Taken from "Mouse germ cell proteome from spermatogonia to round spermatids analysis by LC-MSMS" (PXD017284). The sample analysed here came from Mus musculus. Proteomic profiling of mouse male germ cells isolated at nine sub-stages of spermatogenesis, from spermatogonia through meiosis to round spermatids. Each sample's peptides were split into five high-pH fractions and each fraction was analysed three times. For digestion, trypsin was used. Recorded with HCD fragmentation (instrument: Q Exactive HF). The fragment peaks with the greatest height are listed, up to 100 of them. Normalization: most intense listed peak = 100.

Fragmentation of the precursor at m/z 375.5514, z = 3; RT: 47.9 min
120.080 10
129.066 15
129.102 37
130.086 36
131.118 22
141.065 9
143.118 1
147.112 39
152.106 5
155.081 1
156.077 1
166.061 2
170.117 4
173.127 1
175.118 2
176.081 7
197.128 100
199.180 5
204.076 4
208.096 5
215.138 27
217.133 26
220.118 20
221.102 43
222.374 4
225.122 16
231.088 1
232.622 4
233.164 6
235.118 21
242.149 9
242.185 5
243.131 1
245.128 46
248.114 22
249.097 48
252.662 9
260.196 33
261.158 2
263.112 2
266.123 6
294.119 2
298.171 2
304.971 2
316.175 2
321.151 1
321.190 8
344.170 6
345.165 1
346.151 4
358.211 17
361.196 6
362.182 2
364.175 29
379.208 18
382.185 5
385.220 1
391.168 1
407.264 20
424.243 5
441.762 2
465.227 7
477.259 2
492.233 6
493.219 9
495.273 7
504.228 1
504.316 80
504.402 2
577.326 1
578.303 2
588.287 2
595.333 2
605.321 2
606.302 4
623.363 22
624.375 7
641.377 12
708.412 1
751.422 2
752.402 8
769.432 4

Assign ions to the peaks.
{"y1 +K": 147.112, "y2 +L": 260.196, "y3 +F": 407.264, "y4 +P": 504.316, "y4++": 252.662, "y5 +H": 641.377, "y5++": 321.190, "y6 +Q": 769.432, "y6++": 385.220, "y7++ +L": 441.762, "b2 +EL": 243.131, "y1-H2O": 129.102, "y1-NH3": 130.086, "y2-H2O": 242.185, "y6-NH3": 752.402, "b2-H2O": 225.122, "a2": 215.138, "int PFL": 358.211, "int LQH": 379.208, "int HPF": 382.185, "int HPFL": 495.273, "immonium F": 120.080}

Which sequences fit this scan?
1) ELLQHPFLK (confidence 99%)

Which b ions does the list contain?
b2.

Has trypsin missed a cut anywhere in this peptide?
Zero missed sites.

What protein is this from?
Serine/threonine-protein kinase PAK 2 (Pak2, Q8CIN4), residues 493 to 501; number of other genes with the same peptide: 1.